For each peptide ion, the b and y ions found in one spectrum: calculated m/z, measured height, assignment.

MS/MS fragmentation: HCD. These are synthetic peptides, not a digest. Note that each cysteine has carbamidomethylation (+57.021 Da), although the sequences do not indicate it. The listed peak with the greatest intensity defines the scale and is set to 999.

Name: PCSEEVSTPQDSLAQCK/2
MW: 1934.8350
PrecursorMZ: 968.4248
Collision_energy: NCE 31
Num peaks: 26
147.113 35 y1
258.091 512 b2
307.143 247 y2
345.123 186 b3
435.202 112 y3
474.165 238 b4
506.239 287 y4
523.750 9 y9^2+
603.208 494 b5
619.323 81 y5
702.276 330 b6
706.355 241 y6
789.308 95 b7
821.382 106 y7
890.356 83 b8
949.441 30 y8
1046.494 999 y9
1147.541 240 y10
1230.494 25 b11
1234.573 554 y11
1317.526 11 b12
1333.642 194 y12
1462.684 90 y13
1501.647 13 b14
1591.727 44 y14
1678.759 111 y15

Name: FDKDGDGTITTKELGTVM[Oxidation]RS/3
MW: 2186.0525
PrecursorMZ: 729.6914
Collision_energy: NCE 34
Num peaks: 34
262.151 97 y2
263.103 212 b2
391.198 106 b3
409.186 130 y3
418.675 43 b8^2+
506.225 351 b4
508.255 109 y4
518.776 140 y9^2+
563.246 53 b5
569.300 103 y10^2+
609.302 170 y5
619.824 88 y11^2+
666.324 999 y6
676.366 71 y12^2+
678.273 192 b6
704.833 164 b13^2+
735.294 64 b7
755.401 127 y14^2+
761.375 82 b14^2+
779.408 640 y7
812.914 56 y15^2+
836.342 282 b8
841.425 211 y16^2+
889.944 85 b17^2+
898.938 262 y17^2+
908.451 636 y8
949.426 110 b9
962.986 115 y18^2+
1020.499 67 y19^2+
1036.546 224 y9
1050.474 61 b10
1137.593 162 y10
1151.521 68 b11
1238.641 126 y11

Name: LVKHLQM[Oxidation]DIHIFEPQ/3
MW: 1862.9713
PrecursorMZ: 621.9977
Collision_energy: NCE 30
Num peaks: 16
147.076 398 y1
213.160 44 b2
244.129 999 y2
341.255 16 b3
373.172 16 y3
478.314 13 b4
491.263 27 b8^2+
547.805 22 b9^2+
591.398 32 b5
616.334 642 b10^2+
672.876 309 b11^2+
746.411 190 b12^2+
810.932 536 b13^2+
859.458 38 b14^2+
981.519 60 b8
1094.603 53 b9

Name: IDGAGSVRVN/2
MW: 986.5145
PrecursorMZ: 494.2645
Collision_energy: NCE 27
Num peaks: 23
133.061 55 y1
229.118 534 b2
232.129 26 y2
286.140 330 b3
316.180 14 y6^2+
351.698 9 y7^2+
357.177 102 b4
378.704 14 b8^2+
380.209 37 y8^2+
388.230 92 y3
414.198 16 b5
428.238 16 b9^2+
437.723 25 y9^2+
487.299 127 y4
501.230 6 b6
574.331 171 y5
600.299 4 b7
631.352 999 y6
702.389 139 y7
756.400 23 b8
759.411 948 y8
855.468 30 b9
874.438 653 y9

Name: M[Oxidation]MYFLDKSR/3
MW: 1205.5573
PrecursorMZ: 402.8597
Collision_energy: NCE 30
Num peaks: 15
175.119 217 y1
195.627 136 y3^2+
253.140 124 y4^2+
262.151 630 y2
279.083 94 b2
309.682 197 y5^2+
383.216 561 y6^2+
390.246 699 y3
442.146 102 b3
464.748 348 y7^2+
505.273 999 y4
530.268 44 y8^2+
618.357 623 y5
765.425 308 y6
928.489 60 y7

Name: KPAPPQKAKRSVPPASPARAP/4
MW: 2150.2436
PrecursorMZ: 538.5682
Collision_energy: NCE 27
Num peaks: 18
226.155 111 b2
256.153 698 y5^2+
299.669 252 y6^2+
414.246 172 y4
432.240 224 y9^2+
462.617 269 b13^3+
511.299 999 y5
518.647 680 b15^3+
547.658 522 b16^3+
598.331 382 y6
619.356 208 b6
642.706 297 y19^3+
644.896 209 b12^2+
669.368 232 y7
675.057 850 y20^3+
766.421 135 y8
777.467 320 b15^2+
820.983 311 b16^2+

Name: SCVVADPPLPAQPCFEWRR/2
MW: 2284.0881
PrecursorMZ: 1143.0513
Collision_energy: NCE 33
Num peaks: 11
175.119 47 y1
248.070 11 b2
347.138 18 b3
446.207 5 b4
517.299 15 y3
673.825 28 y10^2+
730.367 10 y11^2+
778.893 26 y12^2+
827.420 999 y13^2+
1050.494 5 y7
1346.642 10 y10

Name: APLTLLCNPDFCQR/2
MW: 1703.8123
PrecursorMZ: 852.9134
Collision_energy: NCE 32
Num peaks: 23
169.097 342 b2
175.119 91 y1
282.181 141 b3
303.178 52 y2
383.229 242 b4
463.208 113 y3
496.313 164 b5
548.719 10 y8^2+
605.261 14 y9^2+
609.397 75 b6
610.277 475 y4
725.304 56 y5
769.428 23 b7
817.395 46 y13^2+
822.356 771 y6
883.471 33 b8
936.399 419 y7
1095.550 12 b10
1096.430 999 y8
1209.514 856 y9
1322.598 379 y10
1423.646 347 y11
1536.730 132 y12